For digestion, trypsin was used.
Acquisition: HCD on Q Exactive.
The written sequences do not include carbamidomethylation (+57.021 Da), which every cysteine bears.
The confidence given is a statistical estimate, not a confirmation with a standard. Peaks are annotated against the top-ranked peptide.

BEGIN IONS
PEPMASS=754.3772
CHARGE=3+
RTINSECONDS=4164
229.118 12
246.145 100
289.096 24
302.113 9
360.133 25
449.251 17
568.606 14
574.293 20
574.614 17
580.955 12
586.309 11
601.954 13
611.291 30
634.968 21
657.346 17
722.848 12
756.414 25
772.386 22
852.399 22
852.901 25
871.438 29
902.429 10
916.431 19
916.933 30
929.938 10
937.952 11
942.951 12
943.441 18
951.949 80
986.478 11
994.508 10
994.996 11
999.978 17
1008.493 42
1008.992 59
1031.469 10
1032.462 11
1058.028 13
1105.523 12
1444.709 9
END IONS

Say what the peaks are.
246.145 → y2 +VQ
449.251 → b4
586.309 → b5 +H
657.346 → b6 +A
756.414 → b7 +V
871.438 → b8 +D
1031.469 → b9 +C
1444.709 → b13
722.848 → b13^2
772.386 → b14^2 +V
852.399 → b15^2 +C
916.431 → b16^2 +Q
951.949 → b17^2 +A
1008.493 → b18^2 +L
1058.028 → b19^2 +V
229.118 → y2-NH3
942.951 → b17-H2O^2
943.441 → b17-NH3^2
999.978 → b18-NH3^2
289.096 → internal-CQ
360.133 → internal-CQA
852.901 → b15^2 M+1
916.933 → b16^2 M+1
1008.992 → b18^2 M+1

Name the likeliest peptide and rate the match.
TPLHHAVDCGKIDVCQALVQ
Match probability: 0.99
Competing matches: none

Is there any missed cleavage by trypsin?
1 (after K11).

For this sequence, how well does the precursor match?
A theoretical m/z of 754.3770 puts the error at +0.2 ppm.